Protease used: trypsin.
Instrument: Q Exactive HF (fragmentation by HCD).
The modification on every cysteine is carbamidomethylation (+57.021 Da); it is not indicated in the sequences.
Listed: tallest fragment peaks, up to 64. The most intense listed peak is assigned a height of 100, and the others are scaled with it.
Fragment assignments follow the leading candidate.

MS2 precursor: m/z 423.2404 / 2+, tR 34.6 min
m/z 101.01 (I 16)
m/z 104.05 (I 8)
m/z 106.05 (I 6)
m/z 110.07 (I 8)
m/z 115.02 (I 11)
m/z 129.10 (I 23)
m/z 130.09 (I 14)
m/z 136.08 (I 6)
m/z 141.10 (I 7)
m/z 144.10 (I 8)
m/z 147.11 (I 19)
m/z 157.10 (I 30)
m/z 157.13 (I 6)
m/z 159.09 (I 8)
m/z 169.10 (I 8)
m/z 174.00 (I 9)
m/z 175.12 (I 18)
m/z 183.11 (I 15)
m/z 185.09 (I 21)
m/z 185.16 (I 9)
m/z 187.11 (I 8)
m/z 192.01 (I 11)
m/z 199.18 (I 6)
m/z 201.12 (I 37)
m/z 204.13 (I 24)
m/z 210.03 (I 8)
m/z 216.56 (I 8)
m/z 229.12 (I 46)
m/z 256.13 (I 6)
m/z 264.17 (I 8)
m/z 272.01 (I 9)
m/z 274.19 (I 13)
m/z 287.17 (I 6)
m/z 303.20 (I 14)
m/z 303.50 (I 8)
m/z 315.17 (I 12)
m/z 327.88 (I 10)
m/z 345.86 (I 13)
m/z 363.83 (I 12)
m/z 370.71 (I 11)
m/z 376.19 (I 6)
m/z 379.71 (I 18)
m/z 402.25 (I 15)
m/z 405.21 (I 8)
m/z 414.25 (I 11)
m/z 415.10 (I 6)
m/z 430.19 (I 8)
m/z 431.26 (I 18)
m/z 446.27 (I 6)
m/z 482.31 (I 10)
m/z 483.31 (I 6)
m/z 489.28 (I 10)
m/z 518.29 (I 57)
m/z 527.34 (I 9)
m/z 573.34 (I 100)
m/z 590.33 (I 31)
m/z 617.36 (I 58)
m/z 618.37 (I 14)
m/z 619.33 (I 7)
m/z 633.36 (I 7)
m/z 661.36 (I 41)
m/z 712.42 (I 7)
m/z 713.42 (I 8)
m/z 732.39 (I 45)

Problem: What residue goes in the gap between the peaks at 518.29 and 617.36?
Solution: Gap: 99.07 | Match: valine (V) | Residue mass: 99.07

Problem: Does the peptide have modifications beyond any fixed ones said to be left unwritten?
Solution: Modifications to report: none.

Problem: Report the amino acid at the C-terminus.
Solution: The residue is lysine (K).

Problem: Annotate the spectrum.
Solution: 147.11 is y1, 204.13 is y2, 303.20 is y3, 431.26 is y5, 518.29 is y6, 617.36 is y7, 732.39 is y8, 229.12 is b2, 129.10 is y1-H2O, 130.09 is y1-NH3, 187.11 is y2-NH3, 201.12 is a2, 315.17 is internal-VSGA

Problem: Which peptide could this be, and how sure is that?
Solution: LDVSGAVGK
Assignment confidence: 0.99
Next best: none close

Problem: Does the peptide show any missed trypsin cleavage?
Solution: Count: 0.

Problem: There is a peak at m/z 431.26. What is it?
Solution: m/z 431.26: y5, the last 5 residues (GAVGK), charge 1+.

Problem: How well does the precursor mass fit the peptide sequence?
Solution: With a calculated m/z of 423.2400, the error comes to +1.0 ppm.

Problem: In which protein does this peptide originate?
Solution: 33 kDa chaperonin (hslO, A0ABT6TR77, Cohnella hashimotonis), residues 105 to 113.